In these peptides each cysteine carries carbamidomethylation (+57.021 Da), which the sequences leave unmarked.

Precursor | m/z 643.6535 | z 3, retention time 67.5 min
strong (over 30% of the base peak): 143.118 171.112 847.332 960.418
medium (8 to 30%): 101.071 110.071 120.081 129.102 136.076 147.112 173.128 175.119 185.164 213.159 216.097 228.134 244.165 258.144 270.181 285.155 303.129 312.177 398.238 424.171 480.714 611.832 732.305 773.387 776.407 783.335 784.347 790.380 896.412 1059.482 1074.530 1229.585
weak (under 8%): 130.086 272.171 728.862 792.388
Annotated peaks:
m/z 101.071: Imm-Q
m/z 110.071: Imm-H
m/z 143.118: a2
m/z 171.112: b2
m/z 175.119: y1
m/z 185.164: internal LV-CO
m/z 213.159: internal LV
m/z 216.097: internal SQ
m/z 228.134: internal QV
m/z 258.144: b3
m/z 270.181: internal GLV
m/z 285.155: internal VQG
m/z 303.129: internal SSQ
m/z 312.177: y2
m/z 398.238: internal VQGL
m/z 424.171: y7++
m/z 480.714: y8++
m/z 728.862: y13++
m/z 732.305: y6
m/z 783.335: y7-CH4SO
m/z 847.332: y7
m/z 960.418: y8
m/z 1059.482: y9
m/z 1229.585: y11
Suggested sequence: GISSQVQGLVIN(+0.98)GSM(+15.99)EHR
Probability: 99%
Molecular formula: C79H133N25O29S | Explained intensity: 70% | Bonds covered: 10 of 17 | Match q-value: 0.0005 | Residues the ladder does not order: G1-I2, S4-Q5, V6-Q7, G8-L9, G13-E16

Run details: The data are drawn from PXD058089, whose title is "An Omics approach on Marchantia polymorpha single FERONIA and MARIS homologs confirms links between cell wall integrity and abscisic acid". The origin of the sample is Marchantia polymorpha. Recorded for this sample: run type: fraction series; material: thallus with rhizoids; pooled conditions: Tak-1, Tak-2, Mpfer-1, Mpmri-1; extract: strong cation exchange fractionation; fraction: SCX fraction 8. Digested with trypsin. Spectra were recorded on Q Exactive Plus using HCD fragmentation.